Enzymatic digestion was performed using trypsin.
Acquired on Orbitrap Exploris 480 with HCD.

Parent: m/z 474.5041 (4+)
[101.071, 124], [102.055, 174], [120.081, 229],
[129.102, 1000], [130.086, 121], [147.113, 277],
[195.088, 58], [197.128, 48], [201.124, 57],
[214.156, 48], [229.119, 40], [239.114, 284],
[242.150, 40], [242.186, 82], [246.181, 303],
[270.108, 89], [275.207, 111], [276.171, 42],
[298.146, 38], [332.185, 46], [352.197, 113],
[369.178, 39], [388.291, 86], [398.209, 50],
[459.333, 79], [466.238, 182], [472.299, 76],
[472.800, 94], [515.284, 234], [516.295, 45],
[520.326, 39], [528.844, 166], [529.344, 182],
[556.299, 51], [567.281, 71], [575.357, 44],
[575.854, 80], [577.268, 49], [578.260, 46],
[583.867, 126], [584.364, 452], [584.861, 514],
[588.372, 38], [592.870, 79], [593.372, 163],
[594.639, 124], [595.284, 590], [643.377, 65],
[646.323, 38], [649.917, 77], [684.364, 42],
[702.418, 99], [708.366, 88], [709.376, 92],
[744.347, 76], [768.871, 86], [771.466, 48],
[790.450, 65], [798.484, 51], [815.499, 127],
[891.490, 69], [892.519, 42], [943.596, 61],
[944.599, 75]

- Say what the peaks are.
  147.113 (y1), 246.181 (y2), 515.284 (y5), 643.377 (y6), 790.450 (y7), 891.490 (y8), 684.364 (y12^2), 556.299 (y15^3), 594.639 (y16^3), 229.119 (b2), 744.347 (b7), 129.102 (y1-H2O), 130.086 (y1-NH3), 201.124 (a2), 270.108 (PGD internal), 369.178 (PGDV internal), 102.055 (immonium E), 120.081 (immonium F)

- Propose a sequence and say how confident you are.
  * IDGNKESLFTFKPGDVK: 99%
Looks chimeric with: THLNELQLKINEALKK (4+), giving 239.114 (b2), 275.207 (y2), 352.197 (b3), 388.291 (y3), 466.238 (b4), 588.372 (y5), 595.284 (b5), 702.418 (y6), 708.366 (b6), 815.499 (y7), 943.596 (y8)